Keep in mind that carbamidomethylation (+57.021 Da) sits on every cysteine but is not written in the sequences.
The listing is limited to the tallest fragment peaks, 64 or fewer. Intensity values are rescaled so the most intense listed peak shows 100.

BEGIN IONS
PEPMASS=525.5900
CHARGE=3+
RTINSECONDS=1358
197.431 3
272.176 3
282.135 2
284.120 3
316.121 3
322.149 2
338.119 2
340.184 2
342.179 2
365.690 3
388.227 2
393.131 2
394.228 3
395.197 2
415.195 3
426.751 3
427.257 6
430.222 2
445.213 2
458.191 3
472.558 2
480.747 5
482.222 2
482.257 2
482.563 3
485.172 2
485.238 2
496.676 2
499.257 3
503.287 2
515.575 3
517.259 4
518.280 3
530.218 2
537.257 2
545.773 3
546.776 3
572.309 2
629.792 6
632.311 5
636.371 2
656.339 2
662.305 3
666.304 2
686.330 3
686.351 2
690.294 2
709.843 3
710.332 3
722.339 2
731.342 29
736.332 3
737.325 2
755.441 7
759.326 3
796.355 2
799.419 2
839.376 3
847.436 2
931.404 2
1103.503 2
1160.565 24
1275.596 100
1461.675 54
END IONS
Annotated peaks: y4 at 388.227; y8^2 at 430.222; y9^2 +T at 480.747; y11 +AE at 1160.565; y12 +D at 1275.596; y13 +W at 1461.675; y13^2 at 731.342; b3 +LWD at 415.195; b11^2 at 629.792; y5-H2O at 499.257; y13-H2O^2 at 722.339; a2 at 272.176
Best candidate: LWDAETARDEAAAR (99%)
Modifications: none
Elemental formula: C66H103N21O24
Calculated monoisotopic mass: 1573.7485 Da
Mass error: -0.2 ppm
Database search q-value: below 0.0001
Measured neutral mass: 1573.748 Da
Residues whose order the peaks leave open: A4-E5, A7-E10, A12-R14

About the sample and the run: Sample organism: Brucella abortus. Sample details: material: cell lysate; extract: Strep-tag affinity pull-down of MpcA (MagStrep XT beads). Enzyme used for proteolysis: trypsin. The spectra were recorded on timsTOF Pro.